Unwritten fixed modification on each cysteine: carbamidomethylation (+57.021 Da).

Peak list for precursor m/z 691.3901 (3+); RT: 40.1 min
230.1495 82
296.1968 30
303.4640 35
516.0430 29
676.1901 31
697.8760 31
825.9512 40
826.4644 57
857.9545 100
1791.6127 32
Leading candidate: TKKPVVLAVNKLDNTEM(+15.99)R - uncertain, 60%
Observed mass: 2071.148 Da
Peaks accounted for: 230.1495 b(2)+, 296.1968 int(PVV), 857.9545 y(15)++

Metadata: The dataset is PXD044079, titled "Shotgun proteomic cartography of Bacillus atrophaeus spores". The sample comes from Bacillus atrophaeus ATCC 9372. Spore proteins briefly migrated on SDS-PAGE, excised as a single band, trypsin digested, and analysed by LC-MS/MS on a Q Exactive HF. Enzyme used for proteolysis: trypsin. Note that the instrument was Q Exactive HF.